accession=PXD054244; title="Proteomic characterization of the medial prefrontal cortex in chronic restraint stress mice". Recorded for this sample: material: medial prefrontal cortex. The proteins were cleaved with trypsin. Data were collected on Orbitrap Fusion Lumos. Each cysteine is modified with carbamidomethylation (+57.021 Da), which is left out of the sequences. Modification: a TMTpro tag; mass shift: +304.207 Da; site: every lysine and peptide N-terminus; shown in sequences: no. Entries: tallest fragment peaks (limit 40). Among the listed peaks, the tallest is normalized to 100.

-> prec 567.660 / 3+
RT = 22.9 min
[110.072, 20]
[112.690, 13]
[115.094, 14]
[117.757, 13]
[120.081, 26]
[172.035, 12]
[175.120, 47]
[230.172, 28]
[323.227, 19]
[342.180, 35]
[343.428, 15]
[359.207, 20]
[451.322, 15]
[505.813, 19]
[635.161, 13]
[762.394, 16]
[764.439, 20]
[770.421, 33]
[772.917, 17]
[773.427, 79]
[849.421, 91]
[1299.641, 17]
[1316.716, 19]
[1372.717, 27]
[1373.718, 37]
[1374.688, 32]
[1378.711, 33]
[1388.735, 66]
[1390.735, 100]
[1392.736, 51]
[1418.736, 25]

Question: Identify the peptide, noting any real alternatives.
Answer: KDSAQGFPSR
Reliability: very strong

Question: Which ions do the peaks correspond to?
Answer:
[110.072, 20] none
[112.690, 13] none
[115.094, 14] none
[117.757, 13] none
[120.081, 26] F immonium
[172.035, 12] none
[175.120, 47] y1
[230.172, 28] none
[323.227, 19] none
[342.180, 35] y3-NH3
[343.428, 15] none
[359.207, 20] y3
[451.322, 15] none
[505.813, 19] b4++
[635.161, 13] none
[762.394, 16] y7
[764.439, 20] none
[770.421, 33] none
[772.917, 17] none
[773.427, 79] none
[849.421, 91] y8
[1299.641, 17] none
[1316.716, 19] none
[1372.717, 27] none
[1373.718, 37] none
[1374.688, 32] none
[1378.711, 33] none
[1388.735, 66] none
[1390.735, 100] none
[1392.736, 51] none
[1418.736, 25] none

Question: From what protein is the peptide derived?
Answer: Protein piccolo (Pclo, Q9QYX7), residues 1416 to 1425.

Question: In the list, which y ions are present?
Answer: y1, y3, y7 and y8.

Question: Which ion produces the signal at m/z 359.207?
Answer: The ion observed at m/z 359.207 is y3. It represents the last 3 residues (PSR), charge 1+.

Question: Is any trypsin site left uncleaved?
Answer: It contains 1, located after K1.